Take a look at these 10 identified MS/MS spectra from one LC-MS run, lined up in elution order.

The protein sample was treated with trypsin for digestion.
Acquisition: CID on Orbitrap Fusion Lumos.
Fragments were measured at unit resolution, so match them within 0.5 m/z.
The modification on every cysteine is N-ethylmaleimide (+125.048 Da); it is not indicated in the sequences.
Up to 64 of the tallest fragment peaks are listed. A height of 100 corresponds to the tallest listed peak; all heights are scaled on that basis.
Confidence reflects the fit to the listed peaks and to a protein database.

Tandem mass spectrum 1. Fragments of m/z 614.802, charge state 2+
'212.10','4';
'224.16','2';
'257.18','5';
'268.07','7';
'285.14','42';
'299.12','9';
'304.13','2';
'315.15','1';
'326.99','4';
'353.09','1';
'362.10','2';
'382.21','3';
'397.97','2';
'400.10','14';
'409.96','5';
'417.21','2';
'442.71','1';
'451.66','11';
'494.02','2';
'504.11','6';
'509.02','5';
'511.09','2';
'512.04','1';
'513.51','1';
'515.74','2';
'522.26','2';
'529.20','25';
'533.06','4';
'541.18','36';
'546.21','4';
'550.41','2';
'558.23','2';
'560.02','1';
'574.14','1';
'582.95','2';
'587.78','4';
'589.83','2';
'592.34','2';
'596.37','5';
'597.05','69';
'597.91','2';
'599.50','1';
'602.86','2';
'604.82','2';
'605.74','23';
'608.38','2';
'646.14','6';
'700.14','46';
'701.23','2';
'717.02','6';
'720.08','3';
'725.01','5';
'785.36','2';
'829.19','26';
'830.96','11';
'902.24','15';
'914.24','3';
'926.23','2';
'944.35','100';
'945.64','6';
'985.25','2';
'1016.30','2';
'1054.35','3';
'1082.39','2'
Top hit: FHDEPVSIER [confident, 99%]
Mods: none
Cleavages seen: 7 of 9
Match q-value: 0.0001
Assignments: 304.13 = y2, 504.11 = y4, 700.14 = y6, 829.19 = y7, 944.35 = y8, 541.18 = y9++, 285.14 = b2, 400.10 = b3, 529.20 = b4, 725.01 = b6, 1054.35 = b9, 382.21 = b3-H2O, 257.18 = a2, 605.74 = precursor-H2O++, 701.23 = y6 M+1

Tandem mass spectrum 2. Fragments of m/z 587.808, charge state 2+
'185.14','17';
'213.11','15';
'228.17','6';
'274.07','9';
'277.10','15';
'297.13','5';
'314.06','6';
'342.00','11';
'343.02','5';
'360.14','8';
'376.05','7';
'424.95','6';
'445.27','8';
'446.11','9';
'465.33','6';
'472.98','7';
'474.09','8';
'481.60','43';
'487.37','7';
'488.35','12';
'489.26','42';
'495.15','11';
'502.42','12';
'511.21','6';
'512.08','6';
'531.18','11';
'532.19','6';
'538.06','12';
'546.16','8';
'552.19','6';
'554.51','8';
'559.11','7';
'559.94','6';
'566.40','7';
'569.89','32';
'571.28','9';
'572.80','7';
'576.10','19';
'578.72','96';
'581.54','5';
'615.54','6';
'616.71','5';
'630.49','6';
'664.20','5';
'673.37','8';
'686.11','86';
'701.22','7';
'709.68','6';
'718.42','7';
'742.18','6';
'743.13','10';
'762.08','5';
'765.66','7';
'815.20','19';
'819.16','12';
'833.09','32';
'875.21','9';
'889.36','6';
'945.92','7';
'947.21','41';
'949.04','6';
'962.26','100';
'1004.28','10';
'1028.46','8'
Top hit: IVFPNDENVK [confident, 99%]
Mods: none
Cleavages seen: 5 of 9
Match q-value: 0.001
Assignments: 489.26 = y4, 962.26 = y8, 481.60 = y8++, 531.18 = y9++, 213.11 = b2, 571.28 = b5, 686.11 = b6, 1028.46 = b9, 701.22 = y6-NH3, 185.14 = a2, 342.00 = b3-H2O or y3-H2O, 815.20 = y7 or b7, 578.72 = precursor-H2O++

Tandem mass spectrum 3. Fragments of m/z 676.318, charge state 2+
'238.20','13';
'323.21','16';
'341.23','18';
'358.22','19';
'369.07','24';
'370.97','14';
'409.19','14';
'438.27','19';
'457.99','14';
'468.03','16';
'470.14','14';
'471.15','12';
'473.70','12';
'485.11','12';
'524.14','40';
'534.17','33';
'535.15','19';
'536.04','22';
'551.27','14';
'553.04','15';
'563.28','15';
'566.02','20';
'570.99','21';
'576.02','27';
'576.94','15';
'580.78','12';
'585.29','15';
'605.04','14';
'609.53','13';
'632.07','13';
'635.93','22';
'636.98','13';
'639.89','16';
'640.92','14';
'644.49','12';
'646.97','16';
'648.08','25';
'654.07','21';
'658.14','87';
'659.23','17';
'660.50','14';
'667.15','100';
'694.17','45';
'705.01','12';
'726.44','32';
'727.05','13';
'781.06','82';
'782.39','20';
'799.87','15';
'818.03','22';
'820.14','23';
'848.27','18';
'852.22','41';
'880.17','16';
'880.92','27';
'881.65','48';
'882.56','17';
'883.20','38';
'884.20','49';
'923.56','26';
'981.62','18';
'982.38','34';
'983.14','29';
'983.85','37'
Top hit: LSCAASGIDFSR [confident, 99%]
Mods: only the fixed ones
Cleavages seen: 5 of 11
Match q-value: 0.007
Assignments: 409.19 = y3, 524.14 = y4, 694.17 = y6, 781.06 = y7, 852.22 = y8, 570.99 = b5, 658.14 = b6, 553.04 = b5-H2O, 667.15 = precursor-H2O++, 659.23 = b6 M+1

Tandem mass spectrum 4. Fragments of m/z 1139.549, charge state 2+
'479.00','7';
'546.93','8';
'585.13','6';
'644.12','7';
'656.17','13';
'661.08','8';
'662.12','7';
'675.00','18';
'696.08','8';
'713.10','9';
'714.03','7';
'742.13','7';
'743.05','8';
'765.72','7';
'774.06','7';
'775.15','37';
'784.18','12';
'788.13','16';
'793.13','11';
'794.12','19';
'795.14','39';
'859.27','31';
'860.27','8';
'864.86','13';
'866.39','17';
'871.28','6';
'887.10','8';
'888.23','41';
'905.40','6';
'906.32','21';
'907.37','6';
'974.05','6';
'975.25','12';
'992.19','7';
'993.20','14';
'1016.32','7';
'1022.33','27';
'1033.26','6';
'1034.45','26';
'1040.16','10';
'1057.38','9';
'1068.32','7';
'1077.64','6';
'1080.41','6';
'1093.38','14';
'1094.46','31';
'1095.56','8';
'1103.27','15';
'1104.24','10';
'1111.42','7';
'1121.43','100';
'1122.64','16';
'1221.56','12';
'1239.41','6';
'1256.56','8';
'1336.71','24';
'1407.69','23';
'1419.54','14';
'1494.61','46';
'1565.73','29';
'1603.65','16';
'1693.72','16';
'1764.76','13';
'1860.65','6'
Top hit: AQADQAQASADQAYAIQEAISK [confident, 99%]
Mods: none
Cleavages seen: 13 of 21
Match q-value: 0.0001
Assignments: 675.00 = y6, 788.13 = y7, 859.27 = y8, 1022.33 = y9, 1093.38 = y10, 1221.56 = y11, 1336.71 = y12, 1407.69 = y13, 1494.61 = y14, 1565.73 = y15, 1693.72 = y16, 1764.76 = y17, 585.13 = b6, 713.10 = b7, 784.18 = b8, 871.28 = b9, 1057.38 = b11, 1256.56 = b13, 1419.54 = b14, 1603.65 = b16, 1860.65 = b18, 696.08 = b7-NH3, 1239.41 = b13-NH3, 1040.16 = y20++ or b11-NH3, 860.27 = y8 M+1

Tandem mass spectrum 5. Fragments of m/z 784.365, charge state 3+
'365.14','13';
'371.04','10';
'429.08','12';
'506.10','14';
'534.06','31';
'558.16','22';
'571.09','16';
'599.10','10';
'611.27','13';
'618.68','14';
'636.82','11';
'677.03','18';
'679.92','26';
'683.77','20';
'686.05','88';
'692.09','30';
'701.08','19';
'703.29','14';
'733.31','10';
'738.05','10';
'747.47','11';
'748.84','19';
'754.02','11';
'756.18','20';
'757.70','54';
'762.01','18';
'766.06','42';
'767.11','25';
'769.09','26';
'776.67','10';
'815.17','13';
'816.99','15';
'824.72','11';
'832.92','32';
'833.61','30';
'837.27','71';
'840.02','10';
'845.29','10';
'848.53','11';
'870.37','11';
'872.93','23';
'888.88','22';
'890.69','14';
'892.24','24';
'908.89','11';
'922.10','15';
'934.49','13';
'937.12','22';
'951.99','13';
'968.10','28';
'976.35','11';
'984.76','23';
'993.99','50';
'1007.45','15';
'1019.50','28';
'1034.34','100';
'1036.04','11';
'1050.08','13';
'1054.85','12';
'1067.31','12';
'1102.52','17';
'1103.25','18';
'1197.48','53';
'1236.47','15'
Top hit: RADDIDPGQFDNGIDDEIFAK [confident, 99%]
Mods: none
Cleavages seen: 13 of 20
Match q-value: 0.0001
Assignments: 365.14 = y3, 837.27 = y7, 1007.45 = y9, 1236.47 = y11, 618.68 = y11++, 756.18 = y13++, 832.92 = y15++, 890.69 = y16++, 571.09 = b5, 686.05 = b6, 840.02 = b8, 968.10 = b9, 558.16 = b10++, 701.08 = b13++, 757.70 = b14++, 815.17 = b15++, 872.93 = b16++, 937.12 = b17++, 993.99 = b18++, 1067.31 = b19++, 766.06 = b7-NH3, 748.84 = b14-H2O++, 692.09 = y12++ or b13-H2O++, 767.11 = b7-NH3 M+1

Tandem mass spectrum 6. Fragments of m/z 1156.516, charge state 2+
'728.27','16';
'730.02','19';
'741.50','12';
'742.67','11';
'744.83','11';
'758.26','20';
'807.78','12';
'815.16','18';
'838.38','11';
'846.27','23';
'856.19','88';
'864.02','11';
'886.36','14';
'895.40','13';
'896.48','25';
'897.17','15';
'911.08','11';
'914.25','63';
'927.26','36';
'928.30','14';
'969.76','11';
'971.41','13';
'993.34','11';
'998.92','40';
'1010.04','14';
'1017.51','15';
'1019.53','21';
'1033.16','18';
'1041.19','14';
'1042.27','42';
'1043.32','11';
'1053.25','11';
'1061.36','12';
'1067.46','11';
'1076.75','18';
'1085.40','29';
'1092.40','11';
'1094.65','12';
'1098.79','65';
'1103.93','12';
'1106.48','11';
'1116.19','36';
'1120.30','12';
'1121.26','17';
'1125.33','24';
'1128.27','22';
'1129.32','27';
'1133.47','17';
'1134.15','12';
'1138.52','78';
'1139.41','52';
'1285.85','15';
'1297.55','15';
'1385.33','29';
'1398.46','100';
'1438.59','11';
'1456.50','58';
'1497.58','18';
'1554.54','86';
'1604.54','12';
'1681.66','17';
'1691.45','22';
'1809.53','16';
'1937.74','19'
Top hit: DISGFTHGVGWCAPQQGACK [confident, 99%]
Mods: only the fixed ones
Cleavages seen: 13 of 19
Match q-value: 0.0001
Assignments: 856.19 = y7, 927.26 = y8, 1398.46 = y11, 1497.58 = y12, 1554.54 = y13, 1691.45 = y14, 846.27 = y14++, 998.92 = y17++, 1042.27 = y18++, 1098.79 = y19++, 758.26 = b7, 815.16 = b8, 914.25 = b9, 971.41 = b10, 1385.33 = b12, 1456.50 = b13, 1681.66 = b15, 1809.53 = b16, 1937.74 = b18, 1438.59 = b13-H2O, 886.36 = a9, 928.30 = y8 M+1

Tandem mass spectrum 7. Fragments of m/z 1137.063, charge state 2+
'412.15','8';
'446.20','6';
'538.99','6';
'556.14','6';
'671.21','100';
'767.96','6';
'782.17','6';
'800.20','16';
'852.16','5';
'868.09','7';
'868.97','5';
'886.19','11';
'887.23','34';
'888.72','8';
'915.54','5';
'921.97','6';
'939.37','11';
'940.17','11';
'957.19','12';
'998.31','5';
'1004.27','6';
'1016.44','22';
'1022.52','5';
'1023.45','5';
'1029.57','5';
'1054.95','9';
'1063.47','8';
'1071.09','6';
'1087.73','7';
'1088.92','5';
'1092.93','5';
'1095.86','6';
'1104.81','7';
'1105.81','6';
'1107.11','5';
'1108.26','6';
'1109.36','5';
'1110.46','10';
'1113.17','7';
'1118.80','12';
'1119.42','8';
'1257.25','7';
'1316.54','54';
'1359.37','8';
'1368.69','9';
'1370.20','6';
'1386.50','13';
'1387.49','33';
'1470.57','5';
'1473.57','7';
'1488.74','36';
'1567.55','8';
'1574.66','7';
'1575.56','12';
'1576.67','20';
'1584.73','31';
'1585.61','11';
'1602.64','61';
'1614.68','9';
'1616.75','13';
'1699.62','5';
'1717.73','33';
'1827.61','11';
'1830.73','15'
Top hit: NNTLLTQTAWNESEPQWIK [confident, 99%]
Mods: none
Cleavages seen: 11 of 18
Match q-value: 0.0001
Assignments: 446.20 = y3, 671.21 = y5, 800.20 = y6, 887.23 = y7, 1016.44 = y8, 1316.54 = y10, 1387.49 = y11, 1488.74 = y12, 1616.75 = y13, 1717.73 = y14, 1830.73 = y15, 886.19 = b8, 957.19 = b9, 1386.50 = b12, 1473.57 = b13, 1602.64 = b14, 1827.61 = b16, 782.17 = y6-H2O, 998.31 = y8-H2O, 1470.57 = y12-H2O, 538.99 = b5-NH3, 939.37 = b9-H2O, 1368.69 = b12-H2O, 1584.73 = b14-H2O, 1574.66 = a14

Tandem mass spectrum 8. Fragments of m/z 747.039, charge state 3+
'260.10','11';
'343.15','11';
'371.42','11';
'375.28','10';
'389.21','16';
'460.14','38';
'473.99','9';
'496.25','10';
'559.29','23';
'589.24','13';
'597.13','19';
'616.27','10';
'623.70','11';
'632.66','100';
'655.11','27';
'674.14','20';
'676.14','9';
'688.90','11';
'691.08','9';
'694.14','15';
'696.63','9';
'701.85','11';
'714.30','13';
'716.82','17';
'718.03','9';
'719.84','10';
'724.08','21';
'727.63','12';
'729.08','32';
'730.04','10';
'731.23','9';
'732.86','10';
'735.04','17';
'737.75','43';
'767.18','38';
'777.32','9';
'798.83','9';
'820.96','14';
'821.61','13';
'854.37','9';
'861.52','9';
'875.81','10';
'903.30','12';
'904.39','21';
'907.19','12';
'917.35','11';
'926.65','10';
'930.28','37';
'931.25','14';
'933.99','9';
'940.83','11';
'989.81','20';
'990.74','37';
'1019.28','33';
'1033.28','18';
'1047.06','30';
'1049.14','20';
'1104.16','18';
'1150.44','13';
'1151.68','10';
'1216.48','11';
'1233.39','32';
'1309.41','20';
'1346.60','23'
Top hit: RPSVAYFCMEYGLTHVLK [confident, 99%]
Mods: only the fixed ones
Cleavages seen: 8 of 17
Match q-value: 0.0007
Assignments: 260.10 = y2, 496.25 = y4, 597.13 = y5, 767.18 = y7, 930.28 = y8, 674.14 = b6, 1049.14 = b8, 1309.41 = b10, 655.11 = b10++, 821.61 = b13++, 990.74 = b16++, 1047.06 = b17++, 727.63 = b11-H2O++, 940.83 = b15++ or y15-H2O++, 931.25 = y8 M+1

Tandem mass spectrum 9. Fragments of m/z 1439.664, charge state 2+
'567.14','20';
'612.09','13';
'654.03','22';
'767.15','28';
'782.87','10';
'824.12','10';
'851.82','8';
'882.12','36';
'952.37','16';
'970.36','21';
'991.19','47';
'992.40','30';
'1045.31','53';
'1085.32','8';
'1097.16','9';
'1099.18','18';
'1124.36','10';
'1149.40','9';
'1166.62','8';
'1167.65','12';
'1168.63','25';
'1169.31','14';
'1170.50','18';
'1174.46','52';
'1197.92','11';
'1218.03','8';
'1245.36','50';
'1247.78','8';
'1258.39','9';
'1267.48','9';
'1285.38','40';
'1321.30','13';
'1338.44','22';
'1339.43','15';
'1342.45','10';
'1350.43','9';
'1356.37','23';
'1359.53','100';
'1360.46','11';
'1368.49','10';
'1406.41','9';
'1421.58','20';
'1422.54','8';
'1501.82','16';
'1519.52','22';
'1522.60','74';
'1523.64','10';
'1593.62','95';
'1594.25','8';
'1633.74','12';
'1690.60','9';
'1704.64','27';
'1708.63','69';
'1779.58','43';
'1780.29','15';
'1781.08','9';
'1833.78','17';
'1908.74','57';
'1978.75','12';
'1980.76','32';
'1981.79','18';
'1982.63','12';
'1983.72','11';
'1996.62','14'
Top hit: AEGLIQTQEEADAYNAEYDLSYISGK [confident, 99%]
Mods: none
Cleavages seen: 15 of 25
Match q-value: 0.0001
Assignments: 567.14 = y5, 654.03 = y6, 767.15 = y7, 882.12 = y8, 1045.31 = y9, 1174.46 = y10, 1245.36 = y11, 1359.53 = y12, 1522.60 = y13, 1593.62 = y14, 1708.63 = y15, 1779.58 = y16, 1908.74 = y17, 1197.92 = y21++, 612.09 = b6, 970.36 = b9, 1099.18 = b10, 1170.50 = b11, 1285.38 = b12, 1356.37 = b13, 1519.52 = b14, 1633.74 = b15, 1704.64 = b16, 1833.78 = b17, 1996.62 = b18, 1342.45 = y12-NH3, 1690.60 = y15-H2O, 824.12 = b8-NH3, 952.37 = b9-H2O, 1267.48 = b12-H2O, 1338.44 = b13-H2O, 1978.75 = b18-H2O, 1339.43 = b13-H2O M+1, 1360.46 = y12 M+1, 1523.64 = y13 M+1

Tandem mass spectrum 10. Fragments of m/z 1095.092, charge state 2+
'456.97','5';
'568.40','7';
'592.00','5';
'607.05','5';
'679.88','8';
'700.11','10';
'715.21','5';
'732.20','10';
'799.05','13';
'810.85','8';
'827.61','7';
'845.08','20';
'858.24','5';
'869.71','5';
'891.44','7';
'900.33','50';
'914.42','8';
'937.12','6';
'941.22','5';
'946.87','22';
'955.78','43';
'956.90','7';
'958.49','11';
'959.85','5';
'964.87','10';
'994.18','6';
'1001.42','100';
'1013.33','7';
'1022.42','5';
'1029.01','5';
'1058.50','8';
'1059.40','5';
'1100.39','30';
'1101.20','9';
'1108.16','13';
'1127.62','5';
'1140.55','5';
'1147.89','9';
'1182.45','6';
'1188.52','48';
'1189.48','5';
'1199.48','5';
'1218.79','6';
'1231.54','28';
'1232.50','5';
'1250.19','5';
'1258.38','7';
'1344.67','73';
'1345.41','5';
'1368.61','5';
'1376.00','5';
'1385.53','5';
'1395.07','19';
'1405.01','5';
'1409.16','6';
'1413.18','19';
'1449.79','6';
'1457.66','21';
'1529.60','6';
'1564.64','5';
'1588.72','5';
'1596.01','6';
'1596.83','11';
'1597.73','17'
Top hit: LFEPNMILMVPLMVETLAK [confident, 99%]
Mods: none
Cleavages seen: 9 of 18
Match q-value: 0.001
Assignments: 1001.42 = y9, 1100.39 = y10, 1231.54 = y11, 1344.67 = y12, 1457.66 = y13, 1588.72 = y14, 900.33 = y16++, 964.87 = y17++, 732.20 = b6, 958.49 = b8, 1188.52 = b10, 1529.60 = b13, 955.78 = y17-H2O++, 715.21 = b6-NH3, 941.22 = b8-NH3, 1101.20 = y10 M+1, 1189.48 = b10 M+1, 1232.50 = y11 M+1